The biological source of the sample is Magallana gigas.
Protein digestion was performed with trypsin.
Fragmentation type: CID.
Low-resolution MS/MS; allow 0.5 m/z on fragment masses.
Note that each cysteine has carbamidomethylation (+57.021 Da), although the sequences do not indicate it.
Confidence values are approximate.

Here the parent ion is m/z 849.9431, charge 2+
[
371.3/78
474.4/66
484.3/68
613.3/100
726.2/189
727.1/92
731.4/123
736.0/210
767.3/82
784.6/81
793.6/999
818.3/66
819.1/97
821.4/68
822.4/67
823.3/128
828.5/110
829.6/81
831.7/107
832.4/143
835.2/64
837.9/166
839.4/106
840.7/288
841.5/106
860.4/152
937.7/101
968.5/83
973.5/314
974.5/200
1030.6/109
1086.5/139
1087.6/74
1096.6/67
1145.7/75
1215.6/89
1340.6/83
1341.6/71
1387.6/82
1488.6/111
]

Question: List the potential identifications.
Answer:
1) IPTGDEILEQEDIVK: secure, 99%

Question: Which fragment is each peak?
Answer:
474.4	y4
731.4	y6
860.4	y7
973.5	y8
1086.5	y9
1215.6	y10
1387.6	y12
1488.6	y13
793.6	y14++
484.3	b5
613.3	b6
726.2	b7
839.4	b8
968.5	b9
1096.6	b10
1340.6	b12
736.0	y13-H2O++
821.4	b8-H2O
840.7	precursor-H2O++
727.1	b7 isotope
974.5	y8 isotope
1087.6	y9 isotope
1341.6	b12 isotope

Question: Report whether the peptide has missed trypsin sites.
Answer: Missed sites: 0.

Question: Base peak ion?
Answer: The peak at m/z 793.6 belongs to y14++, i.e. the last 14 residues (PTGDEILEQEDIVK), charge 2+.

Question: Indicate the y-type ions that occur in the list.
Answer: y4, y6, y7, y8, y9, y10, y12, y13 and y14.

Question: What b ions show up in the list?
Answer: b5, b6, b7, b8, b9, b10 and b12.